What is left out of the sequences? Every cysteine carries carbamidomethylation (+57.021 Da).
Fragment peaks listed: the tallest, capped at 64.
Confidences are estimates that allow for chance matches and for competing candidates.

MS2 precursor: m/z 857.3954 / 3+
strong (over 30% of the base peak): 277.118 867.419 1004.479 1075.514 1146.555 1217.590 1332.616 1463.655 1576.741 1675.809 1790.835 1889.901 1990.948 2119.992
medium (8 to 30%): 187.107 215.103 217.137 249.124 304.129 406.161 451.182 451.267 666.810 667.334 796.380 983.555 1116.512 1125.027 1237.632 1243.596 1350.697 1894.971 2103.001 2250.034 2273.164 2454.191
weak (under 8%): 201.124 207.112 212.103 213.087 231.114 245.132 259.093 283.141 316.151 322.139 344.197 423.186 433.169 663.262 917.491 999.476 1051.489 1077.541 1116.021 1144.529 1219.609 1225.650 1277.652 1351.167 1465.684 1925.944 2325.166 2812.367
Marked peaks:
- y3 +YLR, 451.267
- y5 +TD, 667.334
- y6 +E, 796.380
- y7 +A, 867.419
- y8 +H, 1004.479
- y9 +A, 1075.514
- y10 +A, 1146.555
- y11 +A, 1217.590
- y12 +D, 1332.616
- y12^2+, 666.810
- y13 +M, 1463.655
- y14 +L, 1576.741
- y15 +V, 1675.809
- y16 +D, 1790.835
- y17 +V, 1889.901
- y18 +T, 1990.948
- y19 +E, 2119.992
- y20^2+ +E, 1125.027
- b3 +SSF, 322.139
- b4 +E, 451.182
- y19-H2O^2+, 1051.489
- y20-H2O^2+, 1116.021
- y20-NH3^2+, 1116.512
- b3-H2O, 304.129
- b4-H2O, 433.169
- b6-H2O, 663.262
- a4, 423.186
- internal VD-CO, 187.107
- internal TV, 201.124
- internal VD, 215.103
- internal LM-CO, 217.137
- internal LM, 245.132
- internal FE-CO, 249.124
- internal EE, 259.093
- internal FE, 277.118
- internal TVD, 316.151
- internal VLM, 344.197
- internal FEE, 406.161
ID: SSFEETVDVLMDAAAHAETDYLR
Posterior probability: 99%
Molecular formula: C110H168N28O41S
Theoretical neutral mass: 2569.1642 Da
Bonds covered: 17 of 22
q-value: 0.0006
Taxon: Nematostella vectensis
Precursor neutral mass: 2569.164 Da

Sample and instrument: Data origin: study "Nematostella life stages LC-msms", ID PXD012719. The sample derives from Nematostella vectensis. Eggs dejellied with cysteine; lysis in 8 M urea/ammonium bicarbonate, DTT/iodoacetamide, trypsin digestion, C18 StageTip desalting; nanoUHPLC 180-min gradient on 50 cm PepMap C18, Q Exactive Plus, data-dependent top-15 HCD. Proteins were subjected to digestion with trypsin. The software merged each recognised isotope cluster into one peak at charge 1.